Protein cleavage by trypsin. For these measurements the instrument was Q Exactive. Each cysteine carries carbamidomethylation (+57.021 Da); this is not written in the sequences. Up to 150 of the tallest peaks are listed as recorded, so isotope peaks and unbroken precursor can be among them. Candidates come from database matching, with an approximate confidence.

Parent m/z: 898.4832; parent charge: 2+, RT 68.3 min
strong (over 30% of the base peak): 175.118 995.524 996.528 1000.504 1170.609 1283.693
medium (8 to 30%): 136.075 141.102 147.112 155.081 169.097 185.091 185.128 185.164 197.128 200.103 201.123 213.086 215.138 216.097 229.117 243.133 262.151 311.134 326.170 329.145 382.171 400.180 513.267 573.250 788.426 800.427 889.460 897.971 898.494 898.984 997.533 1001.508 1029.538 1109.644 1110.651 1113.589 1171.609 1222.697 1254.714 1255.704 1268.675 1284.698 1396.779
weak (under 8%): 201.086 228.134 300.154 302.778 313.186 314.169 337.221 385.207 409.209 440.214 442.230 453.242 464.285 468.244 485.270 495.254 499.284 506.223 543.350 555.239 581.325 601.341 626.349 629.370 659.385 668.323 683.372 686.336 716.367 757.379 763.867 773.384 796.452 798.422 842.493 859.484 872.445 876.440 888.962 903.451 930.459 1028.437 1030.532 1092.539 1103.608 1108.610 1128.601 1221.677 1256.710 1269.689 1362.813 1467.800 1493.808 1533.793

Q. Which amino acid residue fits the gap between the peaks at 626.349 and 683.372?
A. Gap: 57.023 | Match: glycine (G) | Residue mass: 57.021

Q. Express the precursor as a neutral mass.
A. Computed: 1794.952 Da. Method: (m/z − 1.00728) × 2.

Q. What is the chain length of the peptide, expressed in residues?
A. The peptide has 18 residues.

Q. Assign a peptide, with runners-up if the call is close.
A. EAQALIGLPDEAAATAVR
ID confidence: 99%

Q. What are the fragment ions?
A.
175.118 → y1
659.385 → y7
788.426 → y8
903.451 → y9
1000.504 → y10
1113.589 → y11
1170.609 → y12
1283.693 → y13
1396.779 → y14
201.086 → b2
329.145 → b3
400.180 → b4
513.267 → b5
626.349 → b6
683.372 → b7
796.452 → b8
311.134 → b3-H2O
382.171 → b4-H2O
495.254 → b5-H2O
485.270 → a5
185.091 → internal-PD-CO
185.128 → internal-AL
200.103 → internal-AQ
213.086 → internal-PD
313.186 → internal-QAL
326.170 → internal-LPD
555.239 → internal-PDEAAA
1001.508 → y10 iso1
1171.609 → y12 iso1
1284.698 → y13 iso1